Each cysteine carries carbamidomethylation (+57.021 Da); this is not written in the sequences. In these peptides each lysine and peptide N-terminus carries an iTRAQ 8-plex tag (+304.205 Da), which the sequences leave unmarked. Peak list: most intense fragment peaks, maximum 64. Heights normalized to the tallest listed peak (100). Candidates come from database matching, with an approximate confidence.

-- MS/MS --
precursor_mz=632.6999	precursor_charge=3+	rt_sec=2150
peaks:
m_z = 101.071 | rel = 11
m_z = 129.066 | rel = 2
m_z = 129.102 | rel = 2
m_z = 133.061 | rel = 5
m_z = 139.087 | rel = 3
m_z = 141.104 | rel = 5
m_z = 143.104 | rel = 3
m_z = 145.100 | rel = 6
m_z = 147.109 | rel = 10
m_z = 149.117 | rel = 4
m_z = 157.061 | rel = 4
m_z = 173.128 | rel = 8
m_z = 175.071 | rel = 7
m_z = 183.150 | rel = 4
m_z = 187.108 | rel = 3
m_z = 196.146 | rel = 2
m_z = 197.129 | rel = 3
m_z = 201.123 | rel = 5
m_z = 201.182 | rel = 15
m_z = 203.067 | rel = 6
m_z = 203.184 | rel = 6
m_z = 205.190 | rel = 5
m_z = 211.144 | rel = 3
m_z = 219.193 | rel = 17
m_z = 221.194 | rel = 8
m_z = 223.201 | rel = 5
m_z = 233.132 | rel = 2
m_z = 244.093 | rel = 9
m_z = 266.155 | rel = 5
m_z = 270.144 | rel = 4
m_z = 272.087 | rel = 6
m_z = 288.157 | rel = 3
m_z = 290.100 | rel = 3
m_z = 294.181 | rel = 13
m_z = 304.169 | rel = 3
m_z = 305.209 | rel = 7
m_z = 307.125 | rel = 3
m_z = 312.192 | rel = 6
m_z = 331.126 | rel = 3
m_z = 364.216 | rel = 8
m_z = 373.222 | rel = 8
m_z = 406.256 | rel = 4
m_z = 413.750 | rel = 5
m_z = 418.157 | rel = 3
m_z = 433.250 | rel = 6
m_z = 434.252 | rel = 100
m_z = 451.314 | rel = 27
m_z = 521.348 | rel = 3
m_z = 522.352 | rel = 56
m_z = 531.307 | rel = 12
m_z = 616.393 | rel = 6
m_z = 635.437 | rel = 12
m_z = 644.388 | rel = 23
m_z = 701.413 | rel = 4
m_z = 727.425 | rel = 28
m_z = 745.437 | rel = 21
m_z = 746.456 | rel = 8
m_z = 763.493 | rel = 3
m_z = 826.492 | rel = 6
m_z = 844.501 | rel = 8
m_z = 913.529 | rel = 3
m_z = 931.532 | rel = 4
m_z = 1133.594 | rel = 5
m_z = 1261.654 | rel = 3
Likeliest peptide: EPITVSSDQIAK, firm, 99%
Modifications: only the fixed ones; Elemental formula: C69[13C]14H142N20[15N]2O27; Calculated mass: 1895.0825 Da; Error: -2.4 ppm; Intensity explained: 71%; Bond coverage: 10 of 11; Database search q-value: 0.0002; From protein: Carbonic anhydrase (CA3, A0A452ECP7); Residues: 213-224; Species: Capra hircus; Neutral mass: 1895.078 Da; Order not shown by the fragments: S7-D8
Fragment ions: 101.071 = imm(Q), 157.061 = int(SS-H2O), 173.128 = int(TV-CO), 175.071 = int(SS), 183.150 = int(PI-CO), 187.108 = int(VS), 201.123 = int(TV), 203.067 = int(SD), 211.144 = int(PI), 244.093 = int(DQ), 294.181 = int(PIT-H2O), 305.209 = tag ion, 312.192 = int(PIT), 406.256 = a1, 418.157 = int(SSDQ), 434.252 = b1, 451.314 = y1, 522.352 = y2, 531.307 = b2, 616.393 = a3, 635.437 = y3, 644.388 = b3, 727.425 = b4-H2O, 745.437 = b4, 746.456 = y4-NH3, 763.493 = y4, 826.492 = b5-H2O, 844.501 = b5, 913.529 = b6-H2O, 931.532 = b6, 1133.594 = b8, 1261.654 = b9

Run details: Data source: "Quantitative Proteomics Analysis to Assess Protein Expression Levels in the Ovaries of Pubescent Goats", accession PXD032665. Biological source: Capra hircus. Recorded for this sample: strain: Anhui white goat; material: ovary; itraq mix: prepubertal and pubertal ovaries. Digested with trypsin. The peptides were measured on Q Exactive HF.